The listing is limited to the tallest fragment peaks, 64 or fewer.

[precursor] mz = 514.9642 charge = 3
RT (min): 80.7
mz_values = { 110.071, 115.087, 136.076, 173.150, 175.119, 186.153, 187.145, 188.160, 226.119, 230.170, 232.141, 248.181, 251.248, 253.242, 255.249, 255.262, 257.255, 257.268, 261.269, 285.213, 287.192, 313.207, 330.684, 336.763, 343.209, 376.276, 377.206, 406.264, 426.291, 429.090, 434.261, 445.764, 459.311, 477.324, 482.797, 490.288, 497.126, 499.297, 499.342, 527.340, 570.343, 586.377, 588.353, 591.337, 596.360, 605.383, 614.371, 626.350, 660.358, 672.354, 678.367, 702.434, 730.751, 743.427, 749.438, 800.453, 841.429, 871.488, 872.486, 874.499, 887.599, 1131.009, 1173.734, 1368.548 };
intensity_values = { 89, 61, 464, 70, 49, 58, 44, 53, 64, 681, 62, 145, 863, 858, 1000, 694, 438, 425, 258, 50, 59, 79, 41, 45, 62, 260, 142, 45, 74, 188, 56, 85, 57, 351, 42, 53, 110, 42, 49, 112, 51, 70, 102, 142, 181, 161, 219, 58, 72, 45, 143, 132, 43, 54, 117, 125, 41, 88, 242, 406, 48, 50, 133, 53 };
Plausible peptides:
* (+229.16)-M(+15.99)LTSYPQTK(+229.16): 0.90
Mods: a TMT 6/10/11-plex tag on the N-terminus, oxidation on M1 and a TMT 6/10/11-plex tag on K9
Formula: C63[13C]8H117N13[15N]2O20S
Monoisotopic mass: 1541.8529 Da
Error: +11.6 ppm
Backbone bonds with an ion: 8 of 8
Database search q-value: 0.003
Protein: Hemoglobin subunit alpha-A (A0A3Q2D3G2)
Protein positions: 33-41
Protein's organism: Cyprinodon variegatus
Neutral mass: 1541.871 Da
Residues the ladder does not order: none
Annotation:
ion	m/z
cleaved tag	230.170
Imm-Y	136.076
y2	477.324
y1	376.276
b4-CH4SO	614.371
y3	605.383
b4	678.367
b1	377.206
b3	591.337
y4	702.434
b3-CH4SO	527.340
y3-NH3	588.353
b2-CH4SO	426.291
b4-H2O	660.358
y4-NH3++	343.209
y2-H2O	459.311
b2	490.288
b5	841.429

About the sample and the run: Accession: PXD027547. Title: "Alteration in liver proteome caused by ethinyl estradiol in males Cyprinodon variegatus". Sample species: Cyprinodon variegatus. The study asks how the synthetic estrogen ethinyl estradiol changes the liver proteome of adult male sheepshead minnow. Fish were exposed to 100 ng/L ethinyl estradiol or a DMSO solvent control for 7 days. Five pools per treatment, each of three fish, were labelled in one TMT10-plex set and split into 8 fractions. Sample conditions: run type: fraction series; material: liver; sex: male; TMT mix: 5 ethinyl estradiol 100 ng/L pools and 5 solvent control (DMSO) pools; time: 7 days exposure. The enzyme used for digestion was trypsin. Analysis was carried out on LTQ Orbitrap Elite.